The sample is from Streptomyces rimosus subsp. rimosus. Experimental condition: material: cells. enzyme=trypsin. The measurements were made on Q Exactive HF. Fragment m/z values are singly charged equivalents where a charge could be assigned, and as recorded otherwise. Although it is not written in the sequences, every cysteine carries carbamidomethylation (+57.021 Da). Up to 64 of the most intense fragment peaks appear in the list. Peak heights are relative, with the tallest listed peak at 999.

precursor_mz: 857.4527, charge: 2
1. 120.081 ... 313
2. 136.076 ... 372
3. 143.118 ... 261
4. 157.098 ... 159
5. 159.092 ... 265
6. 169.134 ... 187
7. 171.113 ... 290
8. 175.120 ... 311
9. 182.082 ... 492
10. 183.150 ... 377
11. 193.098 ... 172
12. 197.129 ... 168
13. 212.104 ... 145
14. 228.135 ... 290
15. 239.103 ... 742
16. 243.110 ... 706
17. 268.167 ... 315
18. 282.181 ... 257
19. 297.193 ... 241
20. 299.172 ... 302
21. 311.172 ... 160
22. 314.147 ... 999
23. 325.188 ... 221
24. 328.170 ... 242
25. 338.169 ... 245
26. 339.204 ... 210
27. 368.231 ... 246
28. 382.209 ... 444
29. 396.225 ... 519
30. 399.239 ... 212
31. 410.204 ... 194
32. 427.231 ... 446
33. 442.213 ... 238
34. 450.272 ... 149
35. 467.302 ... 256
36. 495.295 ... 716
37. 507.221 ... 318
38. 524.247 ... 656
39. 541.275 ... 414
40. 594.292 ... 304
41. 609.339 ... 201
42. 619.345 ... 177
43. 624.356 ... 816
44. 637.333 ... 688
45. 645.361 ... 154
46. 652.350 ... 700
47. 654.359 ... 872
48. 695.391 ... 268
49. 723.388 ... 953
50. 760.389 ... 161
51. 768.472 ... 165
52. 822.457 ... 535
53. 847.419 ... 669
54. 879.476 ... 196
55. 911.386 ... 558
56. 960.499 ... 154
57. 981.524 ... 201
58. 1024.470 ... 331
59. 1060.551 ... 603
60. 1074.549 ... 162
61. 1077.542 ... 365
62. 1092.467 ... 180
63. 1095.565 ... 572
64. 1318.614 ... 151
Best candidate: GGQAINLPMVGGPIAVGY
Match confidence: high
Modifications: none
Calculated mass: 1712.8920 Da
Precursor mass error: -0.7 ppm
Matched intensity: 47%
Bonds covered: 10 of 17
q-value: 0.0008
Protein match: Phosphate-binding protein (pstS1, A0ABY3Z5U7)
Taxon: Streptomyces rimosus
Stretches of unproven order: G1-Q3, P8-V10, P13-A15
Ions assigned:
ion	m/z
imm Y	136.076
y1	182.082
int GGP	212.104
int AVG	228.135
y2	239.103
b3	243.110
int GPI	268.167
int PIA	282.181
int AIN	299.172
int VGGP	311.172
b4	314.147
int NLP	325.188
int PMV	328.170
y3	338.169
int GPIA	339.204
a5	399.239
b5-17	410.204
b5	427.231
int PMVGG	442.213
b6-17	524.247
b6	541.275
y6	619.345
b7-17	637.333
b7	654.359
b10	981.524
y11	1060.551
b12	1095.565